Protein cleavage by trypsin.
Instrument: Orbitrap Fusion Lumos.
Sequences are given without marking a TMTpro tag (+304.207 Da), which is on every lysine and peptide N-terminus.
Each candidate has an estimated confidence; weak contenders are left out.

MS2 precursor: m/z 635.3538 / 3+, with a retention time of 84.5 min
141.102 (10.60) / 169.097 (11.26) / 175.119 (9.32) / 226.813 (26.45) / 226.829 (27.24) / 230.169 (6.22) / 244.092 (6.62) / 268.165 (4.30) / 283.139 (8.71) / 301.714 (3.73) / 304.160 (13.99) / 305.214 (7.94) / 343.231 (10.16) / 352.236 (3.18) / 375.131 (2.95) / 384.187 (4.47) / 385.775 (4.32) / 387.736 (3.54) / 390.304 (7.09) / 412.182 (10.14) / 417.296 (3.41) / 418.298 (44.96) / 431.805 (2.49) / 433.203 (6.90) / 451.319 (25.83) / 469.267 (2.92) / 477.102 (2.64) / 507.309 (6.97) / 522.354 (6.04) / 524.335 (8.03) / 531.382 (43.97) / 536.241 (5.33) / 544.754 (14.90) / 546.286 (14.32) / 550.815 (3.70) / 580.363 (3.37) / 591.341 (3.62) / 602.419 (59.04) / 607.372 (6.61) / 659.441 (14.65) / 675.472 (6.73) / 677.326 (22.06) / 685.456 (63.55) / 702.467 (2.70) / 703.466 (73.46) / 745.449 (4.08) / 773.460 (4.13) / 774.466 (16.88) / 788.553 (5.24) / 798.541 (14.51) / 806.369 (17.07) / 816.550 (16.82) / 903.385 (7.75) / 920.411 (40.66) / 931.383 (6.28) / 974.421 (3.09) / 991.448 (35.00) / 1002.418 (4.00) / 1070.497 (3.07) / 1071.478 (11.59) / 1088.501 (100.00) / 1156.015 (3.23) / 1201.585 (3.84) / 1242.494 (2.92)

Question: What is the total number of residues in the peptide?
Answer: 14 amino acid residues.

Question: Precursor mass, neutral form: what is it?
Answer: The neutral mass is 1903.040 Da, from (m/z − 1.00728) × 3.

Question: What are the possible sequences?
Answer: {"LLATLPANEMLEER": 0.99}

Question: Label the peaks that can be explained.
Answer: 141.102 internal PA-CO, 169.097 internal PA, 175.119 y1, 244.092 internal NE, 283.139 internal PAN, 304.160 y2, 305.214 whole tag, 375.131 internal NEM, 390.304 a1, 412.182 internal PANE, 418.298 b1, 433.203 y3, 531.382 b2, 536.241 y9-NH3²⁺, 544.754 y9²⁺, 546.286 y4, 602.419 b3, 675.472 a4, 677.326 y5, 685.456 b4-H2O, 703.466 b4, 788.553 a5, 798.541 b5-H2O, 806.369 y6, 816.550 b5, 903.385 y7-NH3, 920.411 y7, 974.421 y8-NH3, 991.448 y8, 1070.497 y9-H2O, 1071.478 y9-NH3, 1088.501 y9, 1201.585 y10

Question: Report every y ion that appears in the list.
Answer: y1, y2, y3, y4, y5, y6, y7, y8, y9 and y10.

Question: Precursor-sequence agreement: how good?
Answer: The m/z calculates to 635.3543, so the error is -0.7 ppm.